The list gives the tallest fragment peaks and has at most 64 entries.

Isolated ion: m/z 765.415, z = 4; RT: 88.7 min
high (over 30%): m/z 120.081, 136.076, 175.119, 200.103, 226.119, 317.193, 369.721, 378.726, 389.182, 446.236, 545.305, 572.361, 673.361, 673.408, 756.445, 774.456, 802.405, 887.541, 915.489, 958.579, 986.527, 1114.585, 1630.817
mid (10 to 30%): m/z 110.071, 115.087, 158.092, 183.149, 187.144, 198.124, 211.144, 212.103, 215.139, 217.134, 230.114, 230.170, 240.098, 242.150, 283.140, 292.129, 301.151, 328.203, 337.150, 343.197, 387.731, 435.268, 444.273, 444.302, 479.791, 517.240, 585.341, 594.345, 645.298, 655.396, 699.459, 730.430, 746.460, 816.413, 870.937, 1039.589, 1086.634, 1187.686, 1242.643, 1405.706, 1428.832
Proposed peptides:
- (+229.16)-TLQTTIAQTLQPQYQQALEQVEAAR - secure
Molecular formula: C130[13C]4H221N36[15N]O44 | Explained intensity: 74% | Cleavages seen: 20 of 24 | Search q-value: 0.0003 | Observed mass: 3057.631 Da | Order taken from the database: T1-L2, L10-Q11, P12-Q13
Peak assignments: y1 175.119, y3 317.193, y4 446.236, y5 545.305, y6 673.361, y7 802.405, y8 915.489, y9 986.527, y10 1114.585, y11 1242.643, y12 1405.706, y14 1630.817, b2 444.302, b3 572.361, b4 673.408, b5 774.456, b6 887.541, b7 958.579, b8 1086.634, b9 1187.686, b11 1428.832, y1-NH3 158.092, y15-H2O 2+ 870.937, b4-H2O 655.396, b5-H2O 756.445, a5 746.460, int TI-CO 187.144, int QP-CO 198.124, int AQ 200.103, int QT-H2O 212.103, int TI 215.139, int QP 226.119, int QT 230.114, int LQ 242.150, int AQT-H2O 283.140, int QY 292.129, int AQT 301.151, int LQT 343.197, int PQY 389.182, int QPQY 517.240, int PQYQQ 645.298, imm(Y) 136.076, intact tag 230.170

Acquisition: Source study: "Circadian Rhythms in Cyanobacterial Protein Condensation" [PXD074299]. Material from Synechococcus elongatus PCC 7942 = FACHB-805 was analysed. Conditions of this sample: strain: PCC 7942; time: dawn; extract: insoluble pellet fraction. The digest was prepared with trypsin. The fragmentation method was HCD, and the measurements were made on Orbitrap Fusion Lumos.